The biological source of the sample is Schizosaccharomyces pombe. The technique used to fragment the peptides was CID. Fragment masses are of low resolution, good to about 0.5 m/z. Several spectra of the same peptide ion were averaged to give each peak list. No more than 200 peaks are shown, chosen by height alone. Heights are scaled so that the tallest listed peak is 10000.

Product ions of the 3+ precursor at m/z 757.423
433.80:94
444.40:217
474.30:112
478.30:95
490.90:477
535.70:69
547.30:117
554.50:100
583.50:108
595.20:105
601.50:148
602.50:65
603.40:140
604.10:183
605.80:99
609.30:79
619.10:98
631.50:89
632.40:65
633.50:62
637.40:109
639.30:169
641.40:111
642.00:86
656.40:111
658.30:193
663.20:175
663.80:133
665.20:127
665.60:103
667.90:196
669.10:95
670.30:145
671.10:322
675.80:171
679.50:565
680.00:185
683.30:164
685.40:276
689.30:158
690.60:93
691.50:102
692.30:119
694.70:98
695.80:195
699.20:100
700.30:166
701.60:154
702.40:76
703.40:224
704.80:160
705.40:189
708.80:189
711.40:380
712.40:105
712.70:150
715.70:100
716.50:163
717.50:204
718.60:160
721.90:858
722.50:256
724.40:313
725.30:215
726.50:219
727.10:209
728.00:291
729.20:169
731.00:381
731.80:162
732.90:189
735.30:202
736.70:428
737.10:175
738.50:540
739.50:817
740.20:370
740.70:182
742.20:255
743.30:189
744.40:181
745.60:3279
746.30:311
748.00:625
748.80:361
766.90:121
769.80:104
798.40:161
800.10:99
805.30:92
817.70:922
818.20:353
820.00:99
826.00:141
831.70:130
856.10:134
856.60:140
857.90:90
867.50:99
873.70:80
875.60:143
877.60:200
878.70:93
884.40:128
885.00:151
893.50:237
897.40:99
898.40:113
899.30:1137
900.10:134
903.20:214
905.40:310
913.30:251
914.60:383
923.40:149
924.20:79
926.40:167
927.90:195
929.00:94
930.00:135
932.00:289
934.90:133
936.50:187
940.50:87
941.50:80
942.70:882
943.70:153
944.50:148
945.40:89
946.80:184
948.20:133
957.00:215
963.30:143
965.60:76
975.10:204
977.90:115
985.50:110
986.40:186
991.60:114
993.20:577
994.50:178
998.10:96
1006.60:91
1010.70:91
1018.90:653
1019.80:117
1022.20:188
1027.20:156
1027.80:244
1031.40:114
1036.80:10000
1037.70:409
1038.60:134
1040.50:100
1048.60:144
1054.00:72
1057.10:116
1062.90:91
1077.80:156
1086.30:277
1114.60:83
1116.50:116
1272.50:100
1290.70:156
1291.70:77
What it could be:
1. VVSTSYVSLQILNKPYVGFR (confident)
Modified residues: none
Formula: C106H168N26O29
Monoisotopic mass: 2269.2471 Da
Explained intensity: 32%
Residues the ladder does not order: V7-K14, P15-G18, F19-R20
Annotated peaks:
y6 738.50
y14 2+ 817.70
y15 2+ 899.30
y16 2+ 942.70
y17 2+ 993.20
y18 2+ 1036.80
y19 2+ 1086.30
b18 2+ 975.10